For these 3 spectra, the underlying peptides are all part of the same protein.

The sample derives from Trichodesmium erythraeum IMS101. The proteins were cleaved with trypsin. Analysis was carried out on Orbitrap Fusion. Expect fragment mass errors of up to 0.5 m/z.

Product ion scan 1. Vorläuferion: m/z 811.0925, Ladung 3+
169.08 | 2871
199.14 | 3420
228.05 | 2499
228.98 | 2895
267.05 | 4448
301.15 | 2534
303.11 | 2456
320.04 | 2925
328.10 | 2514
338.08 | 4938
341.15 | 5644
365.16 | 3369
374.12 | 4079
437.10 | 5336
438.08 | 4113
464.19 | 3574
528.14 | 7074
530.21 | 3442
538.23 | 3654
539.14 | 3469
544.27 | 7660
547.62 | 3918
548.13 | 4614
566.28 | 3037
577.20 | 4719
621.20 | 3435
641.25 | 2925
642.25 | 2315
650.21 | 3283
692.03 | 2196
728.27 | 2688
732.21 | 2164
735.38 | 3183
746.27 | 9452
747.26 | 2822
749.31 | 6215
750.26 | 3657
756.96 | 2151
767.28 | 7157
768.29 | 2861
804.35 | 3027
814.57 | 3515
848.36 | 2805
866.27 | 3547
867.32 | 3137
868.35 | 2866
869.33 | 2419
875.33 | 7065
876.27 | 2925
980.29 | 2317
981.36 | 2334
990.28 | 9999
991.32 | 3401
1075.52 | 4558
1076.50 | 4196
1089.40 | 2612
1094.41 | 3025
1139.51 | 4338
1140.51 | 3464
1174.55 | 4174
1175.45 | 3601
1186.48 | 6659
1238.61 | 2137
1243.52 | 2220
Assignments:
365.16  y3
528.14  y4
641.25  y5
868.35  y7
981.36  y8
1139.51  y10
1238.61  y11
267.05  b2
338.08  b3
437.10  b4
538.23  b5
767.28  b7
866.27  b8
980.29  b9
1094.41  b10
547.62  b10++
621.20  b6-H2O
749.31  b7-H2O
848.36  b8-H2O
320.04  b3-H2O or b6++
750.26  b7-H2O M+1
768.29  b7 M+1
1140.51  y10 M+1
Best candidate: EHAVTTQVNNVVGTLNILYAM[Oxidation]K
ID confidence: 99%

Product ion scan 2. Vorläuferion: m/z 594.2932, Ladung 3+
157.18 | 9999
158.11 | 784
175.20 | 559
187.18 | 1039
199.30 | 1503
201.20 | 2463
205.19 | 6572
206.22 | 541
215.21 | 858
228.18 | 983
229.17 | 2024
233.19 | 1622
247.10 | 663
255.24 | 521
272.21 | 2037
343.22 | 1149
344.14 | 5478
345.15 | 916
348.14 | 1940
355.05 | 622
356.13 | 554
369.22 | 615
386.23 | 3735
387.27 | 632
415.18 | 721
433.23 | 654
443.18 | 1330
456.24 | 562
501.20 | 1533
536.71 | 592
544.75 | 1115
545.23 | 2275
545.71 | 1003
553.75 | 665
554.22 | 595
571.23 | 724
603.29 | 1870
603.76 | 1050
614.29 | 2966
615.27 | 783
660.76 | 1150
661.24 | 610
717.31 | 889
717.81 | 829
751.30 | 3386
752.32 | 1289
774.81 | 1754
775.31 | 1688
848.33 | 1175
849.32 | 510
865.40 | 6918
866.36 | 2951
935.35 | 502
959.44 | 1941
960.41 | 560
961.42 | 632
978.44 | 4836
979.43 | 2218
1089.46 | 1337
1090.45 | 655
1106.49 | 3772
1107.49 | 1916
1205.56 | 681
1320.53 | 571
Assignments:
175.20  y1
272.21  y2
386.23  y3
501.20  y4
614.29  y5
751.30  y6
865.40  y7
978.44  y8
1106.49  y9
553.75  y9++
1205.56  y10
603.29  y10++
1320.53  y11
660.76  y11++
717.31  y12++
774.81  y13++
233.19  b2
348.14  b3
157.18  y1-H2O
369.22  y3-NH3
848.33  y7-NH3
961.42  y8-NH3
544.75  y9-H2O++
443.18  b4-H2O
205.19  a2
387.27  y3 M+1
615.27  y5 M+1
752.32  y6 M+1
849.32  y7-NH3 M+1
866.36  y7 M+1
979.43  y8 M+1
1107.49  y9 M+1
Best candidate: TMDLDVQINHLDNPR
ID confidence: 99%

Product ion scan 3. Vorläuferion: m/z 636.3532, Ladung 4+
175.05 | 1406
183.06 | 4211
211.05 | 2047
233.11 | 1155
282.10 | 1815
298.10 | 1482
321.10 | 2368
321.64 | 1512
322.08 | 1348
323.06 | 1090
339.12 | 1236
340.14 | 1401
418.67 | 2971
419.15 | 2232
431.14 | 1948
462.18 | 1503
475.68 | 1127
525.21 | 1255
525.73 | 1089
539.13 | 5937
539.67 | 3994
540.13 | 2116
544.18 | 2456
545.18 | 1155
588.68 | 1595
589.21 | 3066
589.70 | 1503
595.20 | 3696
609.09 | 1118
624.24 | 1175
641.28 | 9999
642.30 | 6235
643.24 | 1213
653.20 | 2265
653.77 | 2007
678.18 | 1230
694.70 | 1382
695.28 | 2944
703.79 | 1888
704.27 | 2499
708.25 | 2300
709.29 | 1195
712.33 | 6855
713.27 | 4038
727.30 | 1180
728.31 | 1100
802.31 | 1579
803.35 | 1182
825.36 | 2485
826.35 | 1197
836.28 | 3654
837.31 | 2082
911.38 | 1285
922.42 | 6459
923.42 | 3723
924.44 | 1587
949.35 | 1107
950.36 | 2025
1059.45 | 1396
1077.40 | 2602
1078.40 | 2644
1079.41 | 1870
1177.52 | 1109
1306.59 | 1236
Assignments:
175.05  y1
431.14  y3
544.18  y4
641.28  y5
321.10  y5++
712.33  y6
825.36  y7
922.42  y8
595.20  b4
298.10  b4++
708.25  b5
836.28  b6
418.67  b6++
949.35  b7
1077.40  b8
539.13  b8++
589.21  b9++
653.20  b10++
704.27  b11++
624.24  y5-NH3
1059.45  b8-H2O
694.70  b11-H2O++
462.18  b3-H2O or y8++
545.18  y4 M+1
709.29  b5 M+1
713.27  y6 M+1
826.35  y7 M+1
837.31  b6 M+1
923.42  y8 M+1
Best candidate: RHWDLQLQVETLTPIAPIQQR
ID confidence: 99%

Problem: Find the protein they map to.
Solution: UDP-sulfoquinovose synthase (Tery_0398, Q119G0).

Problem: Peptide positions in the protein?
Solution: RHWDLQLQVETLTPIAPIQQR (36-56), EHAVTTQVNNVVGTLNILYAMK (110-131), TMDLDVQINHLDNPR (317-331).

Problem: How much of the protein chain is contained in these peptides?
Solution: Residue count: 58 covered of 418 total (14%).